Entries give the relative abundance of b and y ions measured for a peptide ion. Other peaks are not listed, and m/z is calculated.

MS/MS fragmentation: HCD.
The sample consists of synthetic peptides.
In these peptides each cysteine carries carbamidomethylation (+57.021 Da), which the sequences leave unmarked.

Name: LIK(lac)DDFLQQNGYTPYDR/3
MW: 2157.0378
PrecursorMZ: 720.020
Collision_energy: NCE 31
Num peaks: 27
175.119 100 y1
227.175 13 b2
275.635 8 y4^2
290.146 3 y2
329.176 6 b5^2
402.711 4 b6^2
427.292 20 b3
453.209 3 y3
493.222 7 y8^2
523.282 8 b8^2
550.262 62 y4
587.311 18 b9^2
621.281 1 y10^2
651.310 57 y5
657.345 20 b5
804.414 42 b6
814.373 17 y6
866.384 2 y14^2
871.394 46 y7
917.498 20 b7
966.442 3 y15^2
985.437 25 y8
1045.556 8 b8
1113.496 10 y9
1173.615 5 b9
1241.555 2 y10
1344.679 1 b11

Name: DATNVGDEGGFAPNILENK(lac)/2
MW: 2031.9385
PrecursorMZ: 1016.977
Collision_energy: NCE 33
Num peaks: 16
187.071 29 b2
288.119 21 b3
402.162 29 b4
462.219 27 y3
501.230 35 b5
575.304 48 y4
688.388 13 y5
899.483 100 y7
970.520 37 y8
1117.589 10 y9
1174.610 14 y10
1231.632 31 y11
1360.674 9 y12
1475.701 10 y13
1532.723 43 y14
1631.791 6 y15

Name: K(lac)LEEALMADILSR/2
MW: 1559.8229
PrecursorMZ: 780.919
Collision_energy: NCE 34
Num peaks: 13
175.119 100 y1
262.151 43 y2
314.207 52 b2
375.235 29 y3
443.250 86 b3
488.319 56 y4
603.346 18 y5
674.383 59 y6
805.424 54 y7
918.508 54 y8
989.545 43 y9
1118.587 47 y10
1247.630 43 y11

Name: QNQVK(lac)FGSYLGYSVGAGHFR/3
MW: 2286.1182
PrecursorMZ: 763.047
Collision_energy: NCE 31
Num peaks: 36
175.119 38 y1
230.127 5 y3^2
243.109 28 b2
258.638 3 y4^2
294.156 23 y5^2
322.187 2 y2
322.667 4 y6^2
335.680 22 b5^2
371.167 25 b3
415.717 8 y8^2
437.725 13 b7^2
459.246 10 y3
481.241 7 b8^2
516.268 28 y4
587.305 19 y5
619.314 5 b10^2
644.326 100 y6
647.825 7 b11^2
663.833 7 y12^2
670.352 28 b5
707.349 2 y13^2
729.357 9 b12^2
743.395 27 y7
809.394 3 y15^2
817.420 69 b6
822.407 2 b14^2
830.427 46 y8
961.474 10 b8
993.490 18 y9
1050.512 50 y10
1163.596 26 y11
1237.621 11 b10
1294.643 5 b11
1326.659 4 y12
1470.712 3 y14
1617.781 3 y15

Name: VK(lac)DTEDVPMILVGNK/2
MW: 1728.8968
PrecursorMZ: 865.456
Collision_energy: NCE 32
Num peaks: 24
147.113 57 y1
261.156 13 y2
300.192 80 b2
318.177 45 y3
415.219 42 b3
417.246 20 y4
436.257 5 y8^2
530.330 18 y5
544.252 1 b9^2
643.414 20 y6
645.309 6 b5
706.871 7 b12^2
735.381 18 b13^2
760.336 15 b6
815.921 2 y14^2
871.507 100 y8
970.575 8 y9
1085.602 23 y10
1200.582 4 b10
1214.645 9 y11
1313.666 4 b11
1315.693 3 y12
1412.734 9 b12
1430.720 19 y13

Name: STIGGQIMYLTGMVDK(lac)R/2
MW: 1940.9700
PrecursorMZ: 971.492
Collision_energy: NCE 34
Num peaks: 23
175.119 23 y1
189.087 10 b2
302.171 4 b3
359.193 4 b4
375.235 100 y2
416.214 2 b5
490.262 24 y3
544.273 10 b6
589.330 10 y4
657.357 6 b7
720.371 7 y5
777.392 32 y6
788.397 2 b8
878.440 50 y7
991.524 48 y8
1154.587 57 y9
1222.614 6 b12
1285.628 77 y10
1398.712 35 y11
1452.723 5 b14
1526.771 5 y12
1583.792 8 y13
1640.813 13 y14

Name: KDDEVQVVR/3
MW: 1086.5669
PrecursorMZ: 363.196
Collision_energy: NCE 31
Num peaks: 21
137.597 1 y2^2
175.119 44 y1
180.082 1 b3^2
187.132 1 y3^2
244.129 15 b2
244.603 1 b4^2
274.187 43 y2
294.137 1 b5^2
300.695 1 y5^2
358.167 1 b6^2
359.156 13 b3
365.216 9 y6^2
373.256 100 y3
407.701 1 b7^2
480.243 16 y8^2
488.199 59 b4
501.314 69 y4
587.267 40 b5
600.383 1 y5
715.326 12 b6
814.394 1 b7

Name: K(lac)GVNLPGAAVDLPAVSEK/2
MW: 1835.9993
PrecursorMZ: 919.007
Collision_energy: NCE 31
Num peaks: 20
147.113 86 y1
258.145 28 b2
276.155 4 y2
357.213 47 b3
462.256 19 y4
471.256 40 b4
479.266 1 y9^2
584.340 73 b5
627.340 12 y13^2
630.346 100 y6
681.393 5 b6
738.414 9 b7
743.430 15 y7
845.954 7 b17^2
858.457 13 y8
880.489 12 b9
1028.562 5 y10
1099.599 6 y11
1253.674 76 y13
1366.758 5 y14

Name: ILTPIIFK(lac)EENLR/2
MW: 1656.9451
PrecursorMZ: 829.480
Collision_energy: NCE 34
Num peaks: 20
175.119 23 y1
227.175 51 b2
288.203 9 y2
328.223 11 b3
402.246 9 y3
425.276 7 b4
504.261 4 y7^2
531.289 10 y4
538.360 2 b5
560.803 3 y8^2
660.331 21 y5
665.872 11 y10^2
716.396 2 y11^2
860.447 41 y6
1007.516 100 y7
1120.600 85 y8
1233.684 24 y9
1330.737 82 y10
1431.784 19 y11
1544.868 3 y12

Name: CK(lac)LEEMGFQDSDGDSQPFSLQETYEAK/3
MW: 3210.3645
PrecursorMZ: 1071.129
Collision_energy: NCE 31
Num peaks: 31
147.113 17 y1
218.150 20 y2
306.155 2 y5^2
347.193 4 y3
361.154 8 b2
366.665 2 b5^2
474.238 7 b3
491.248 1 y8^2
510.256 22 y4
608.298 3 y10^2
611.304 8 y5
655.773 5 b10^2
656.825 36 y11^2
720.854 2 y12^2
740.346 16 y6
842.827 4 b14^2
850.394 15 y15^2
868.405 25 y7
920.385 13 b7
981.489 9 y8
1008.937 1 y18^2
1068.521 34 y9
1115.949 1 b19^2
1146.501 1 y20^2
1215.589 5 y10
1312.642 100 y11
1397.571 2 b11
1440.701 6 y12
1527.733 6 y13
1569.620 3 b13
1699.781 1 y15

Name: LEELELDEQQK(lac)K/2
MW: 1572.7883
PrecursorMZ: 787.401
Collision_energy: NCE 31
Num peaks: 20
147.113 39 y1
243.134 100 b2
347.229 17 y2
372.177 70 b3
424.211 3 y6^2
475.287 11 y3
485.261 27 b4
545.275 1 y8^2
603.346 3 y4
614.303 6 b5
727.387 1 b6
732.389 24 y5
847.416 45 y6
960.500 46 y7
971.457 1 b8
1089.542 46 y8
1099.515 1 b9
1202.626 12 y9
1331.669 11 y10
1427.690 1 b11

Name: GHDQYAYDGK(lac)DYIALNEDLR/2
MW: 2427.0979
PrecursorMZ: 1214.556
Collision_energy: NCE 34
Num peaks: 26
175.119 23 y1
195.088 88 b2
288.203 100 y2
310.115 1 b3
403.230 10 y3
532.273 5 y4
646.315 22 y5
759.400 18 y6
830.437 41 y7
835.360 6 b14^2
943.521 17 y8
950.364 7 b8
1106.584 45 y9
1207.501 2 b10
1221.611 23 y10
1322.528 5 b11
1421.727 6 y11
1478.749 53 y12
1485.592 5 b12
1593.776 26 y13
1598.676 3 b13
1669.713 3 b14
1756.839 24 y14
1782.797 2 b15
1827.876 23 y15
1990.939 9 y16

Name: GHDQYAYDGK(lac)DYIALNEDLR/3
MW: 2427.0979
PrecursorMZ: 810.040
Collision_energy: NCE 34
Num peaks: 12
175.119 96 y1
195.088 17 b2
288.203 90 y2
601.237 16 b5
646.315 43 y5
759.400 52 y6
830.437 100 y7
835.360 44 b14^2
943.521 52 y8
1106.584 16 y9
1221.611 17 y10
1322.528 17 b11

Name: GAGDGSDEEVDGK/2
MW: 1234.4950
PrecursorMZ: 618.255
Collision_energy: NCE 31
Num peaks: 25
129.066 100 b2
147.113 16 y1
186.087 33 b3
204.134 45 y2
301.114 27 b4
319.161 58 y3
358.136 2 b5
396.175 1 y7^2
418.230 26 y4
439.691 1 y8^2
445.168 1 b6
468.201 5 y9^2
525.715 2 y10^2
547.272 21 y5
560.195 2 b7
589.744 1 y12^2
676.315 24 y6
689.237 1 b8
791.342 46 y7
818.280 1 b9
878.374 26 y8
935.395 61 y9
1050.422 12 y10
1107.444 36 y11
1178.481 1 y12